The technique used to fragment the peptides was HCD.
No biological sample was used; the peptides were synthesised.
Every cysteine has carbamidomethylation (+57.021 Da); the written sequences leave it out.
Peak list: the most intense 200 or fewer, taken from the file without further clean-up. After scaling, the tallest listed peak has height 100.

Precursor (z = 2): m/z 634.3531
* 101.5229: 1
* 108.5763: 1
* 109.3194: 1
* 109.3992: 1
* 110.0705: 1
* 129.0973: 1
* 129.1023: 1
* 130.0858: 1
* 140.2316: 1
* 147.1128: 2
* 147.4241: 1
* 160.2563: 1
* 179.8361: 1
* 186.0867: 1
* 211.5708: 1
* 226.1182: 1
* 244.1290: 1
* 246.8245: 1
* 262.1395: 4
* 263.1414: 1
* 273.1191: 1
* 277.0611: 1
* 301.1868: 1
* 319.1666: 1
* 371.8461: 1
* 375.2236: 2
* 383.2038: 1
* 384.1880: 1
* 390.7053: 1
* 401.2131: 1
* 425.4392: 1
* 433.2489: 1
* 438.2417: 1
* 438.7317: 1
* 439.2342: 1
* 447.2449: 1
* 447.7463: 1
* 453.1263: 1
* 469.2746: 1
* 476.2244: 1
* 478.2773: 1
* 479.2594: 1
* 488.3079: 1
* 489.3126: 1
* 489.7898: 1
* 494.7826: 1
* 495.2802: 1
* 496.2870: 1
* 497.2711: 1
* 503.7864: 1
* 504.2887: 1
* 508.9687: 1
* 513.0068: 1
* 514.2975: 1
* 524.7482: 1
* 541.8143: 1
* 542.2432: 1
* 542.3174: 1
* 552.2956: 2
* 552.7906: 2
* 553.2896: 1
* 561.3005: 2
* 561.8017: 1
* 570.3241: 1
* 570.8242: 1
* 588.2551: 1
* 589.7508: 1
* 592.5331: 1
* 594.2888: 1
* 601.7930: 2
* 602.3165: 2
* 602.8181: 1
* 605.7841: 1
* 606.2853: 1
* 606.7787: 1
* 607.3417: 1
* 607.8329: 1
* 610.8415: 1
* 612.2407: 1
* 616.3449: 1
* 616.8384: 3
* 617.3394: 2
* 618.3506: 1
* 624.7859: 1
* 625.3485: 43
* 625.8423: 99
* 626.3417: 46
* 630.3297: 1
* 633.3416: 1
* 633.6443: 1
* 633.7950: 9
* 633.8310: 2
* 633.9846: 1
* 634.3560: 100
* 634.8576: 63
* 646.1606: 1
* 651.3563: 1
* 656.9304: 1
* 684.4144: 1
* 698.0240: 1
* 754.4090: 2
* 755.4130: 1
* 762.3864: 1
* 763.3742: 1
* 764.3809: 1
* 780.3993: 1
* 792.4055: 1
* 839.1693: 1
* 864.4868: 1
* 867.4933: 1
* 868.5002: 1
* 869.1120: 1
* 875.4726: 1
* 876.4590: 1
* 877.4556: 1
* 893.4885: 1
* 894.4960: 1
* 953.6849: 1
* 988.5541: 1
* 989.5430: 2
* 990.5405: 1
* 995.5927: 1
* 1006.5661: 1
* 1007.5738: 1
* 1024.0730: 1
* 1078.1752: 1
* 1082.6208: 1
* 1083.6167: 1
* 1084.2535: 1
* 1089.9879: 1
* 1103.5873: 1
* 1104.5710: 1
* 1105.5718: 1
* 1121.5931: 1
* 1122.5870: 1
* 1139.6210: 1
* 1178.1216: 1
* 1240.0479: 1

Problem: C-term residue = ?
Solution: K, lysine.

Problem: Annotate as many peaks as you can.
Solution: 634.3560 is parent(2+) | 625.8423 is parent-NH3(2+) | 634.8576 is parent(2+) M+1 | 626.3417 is parent-NH3(2+) M+1 | 625.3485 is parent-H2O(2+) | 262.1395 is y2 | 147.1128 is y1 | 754.4090 is y6 | 375.2236 is y3 | 989.5430 is b9-NH3 | 561.3005 is b10(2+) | 552.2956 is b10-H2O(2+) | 1104.5710 is b10-NH3 | 129.1023 is y1-H2O | 867.4933 is y7 | 1006.5661 is b9 | 561.8017 is b10(2+) M+1 | 876.4590 is b8-NH3 | 488.3079 is y4 | 1121.5931 is b10 | 1122.5870 is b10 M+1 | 541.8143 is y9(2+) | 570.3241 is y10(2+) | 893.4885 is b8 | 990.5405 is b9-NH3 M+1 | 1105.5718 is b10-NH3 M+1 | 763.3742 is b7-NH3 | 497.2711 is b5-NH3 | 755.4130 is y6 M+1 | 780.3993 is b7 | 503.7864 is b9(2+) | 514.2975 is b5 | 130.0858 is y1-NH3 | 868.5002 is y7 M+1 | 494.7826 is b9-H2O(2+) | 988.5541 is b9-H2O | 1007.5738 is b9 M+1 | 447.2449 is b8(2+) | 542.3174 is y9(2+) M+1 | 438.2417 is b8-H2O(2+) | 401.2131 is b4 | 186.0867 is b2 | 995.5927 is y8 | 651.3563 is b6 | 877.4556 is b8-NH3 M+1 | 762.3864 is b7-H2O | 1103.5873 is b10-H2O | 495.2802 is b9-H2O(2+) M+1 | 1082.6208 is y9 | 764.3809 is b7-NH3 M+1 | 875.4726 is b8-H2O | 273.1191 is b3 | 447.7463 is b8(2+) M+1 | 383.2038 is b4-H2O | 438.7317 is b8-NH3(2+) | 384.1880 is b4-NH3 | 244.1290 is y2-H2O | 489.3126 is y4 M+1 | 570.8242 is y10(2+) M+1 | 504.2887 is b9(2+) M+1 | 439.2342 is b8-NH3(2+) M+1 | 263.1414 is y2 M+1 | 1083.6167 is y9 M+1 | 390.7053 is b7(2+) | 894.4960 is b8 M+1 | 110.0705 is H immonium

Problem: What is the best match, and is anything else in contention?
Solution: QGSKLHEIIDK, confident

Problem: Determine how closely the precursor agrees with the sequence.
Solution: Compared with the calculated m/z (634.3539), the error amounts to -1.2 ppm.

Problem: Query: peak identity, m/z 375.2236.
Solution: m/z 375.2236 represents y3, namely the last 3 residues (IDK), charge 1+.